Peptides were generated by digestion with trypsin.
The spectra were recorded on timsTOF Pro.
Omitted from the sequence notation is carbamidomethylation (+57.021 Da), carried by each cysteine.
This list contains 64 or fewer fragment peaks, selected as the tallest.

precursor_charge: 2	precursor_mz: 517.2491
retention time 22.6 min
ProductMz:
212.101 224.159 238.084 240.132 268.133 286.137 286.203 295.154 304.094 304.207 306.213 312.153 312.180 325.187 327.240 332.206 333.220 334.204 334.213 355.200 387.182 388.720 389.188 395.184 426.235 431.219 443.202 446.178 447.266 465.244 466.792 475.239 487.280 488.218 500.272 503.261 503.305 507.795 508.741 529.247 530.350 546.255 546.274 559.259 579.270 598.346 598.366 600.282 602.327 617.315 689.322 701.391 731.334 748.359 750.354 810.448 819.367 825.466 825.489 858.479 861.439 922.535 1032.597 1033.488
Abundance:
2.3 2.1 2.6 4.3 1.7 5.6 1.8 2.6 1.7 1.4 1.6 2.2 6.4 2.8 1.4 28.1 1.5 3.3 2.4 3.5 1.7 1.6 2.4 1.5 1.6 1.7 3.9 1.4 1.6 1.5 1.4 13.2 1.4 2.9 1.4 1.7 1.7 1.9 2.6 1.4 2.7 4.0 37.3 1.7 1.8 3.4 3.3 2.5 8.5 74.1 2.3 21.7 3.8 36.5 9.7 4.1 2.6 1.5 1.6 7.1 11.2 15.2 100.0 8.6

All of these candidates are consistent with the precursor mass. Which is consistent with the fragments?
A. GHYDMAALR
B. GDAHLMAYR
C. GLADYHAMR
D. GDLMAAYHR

D, that is, GDLMAAYHR. b and y ions matched in the spectrum: 0 for A, 2 for B, 0 for C and 10 for D.

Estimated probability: 0.99
Explained peaks: b3-H2O at 268.133 | b3 at 286.137 | y2-NH3 at 295.154 | y2 at 312.180 | y7^2 at 431.219 | int AAYH at 443.202 | y3 at 475.239 | b5 at 488.218 | prec-NH3^2 at 508.741 | y4-NH3 at 529.247 | y4 at 546.274 | b6 at 559.259 | y5-NH3 at 600.282 | y5 at 617.315 | y6-NH3 at 731.334 | y6 at 748.359 | y7 at 861.439 | prec at 1033.488